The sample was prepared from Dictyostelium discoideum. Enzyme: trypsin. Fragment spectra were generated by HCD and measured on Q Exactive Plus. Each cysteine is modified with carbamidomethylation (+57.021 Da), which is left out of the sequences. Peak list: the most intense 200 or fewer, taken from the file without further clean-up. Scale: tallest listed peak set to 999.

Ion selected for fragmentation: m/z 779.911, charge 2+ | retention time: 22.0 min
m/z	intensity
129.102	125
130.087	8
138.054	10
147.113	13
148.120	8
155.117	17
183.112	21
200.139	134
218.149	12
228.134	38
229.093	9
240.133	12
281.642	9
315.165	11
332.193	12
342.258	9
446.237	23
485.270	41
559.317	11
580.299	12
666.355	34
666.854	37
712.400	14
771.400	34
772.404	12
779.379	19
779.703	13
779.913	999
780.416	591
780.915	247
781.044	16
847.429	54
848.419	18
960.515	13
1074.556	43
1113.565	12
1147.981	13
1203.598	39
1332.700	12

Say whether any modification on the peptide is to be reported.
No, none to report.

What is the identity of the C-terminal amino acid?
Lysine [K].

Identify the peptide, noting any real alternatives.
NIKENISSNLNNAK (confidence 99%)

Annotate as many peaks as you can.
129.102 (y1-H2O); 130.087 (y1-NH3); 147.113 (y1); 200.139 (a2); 218.149 (y2); 228.134 (b2); 229.093 (internal NN); 315.165 (y3-NH3); 332.193 (y3); 446.237 (y4); 485.270 (b4); 559.317 (y5); 666.355 (y12++); 666.854 (y12++ isotope); 712.400 (b6); 771.400 (p-NH3++); 779.913 (p++); 780.416 (p++ isotope); 780.915 (p++ 2nd isotope); 847.429 (y8); 960.515 (y9); 1074.556 (y10); 1203.598 (y11)

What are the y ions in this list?
y1, y2, y3, y4, y5, y8, y9, y10, y11 and y12.

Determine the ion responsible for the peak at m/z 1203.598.
m/z 1203.598 is labelled y11, which refers to the last 11 residues (ENISSNLNNAK), charge 1+.

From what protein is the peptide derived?
Uncharacterized protein (DDB_G0289693, Q54H57), residues 45 to 58.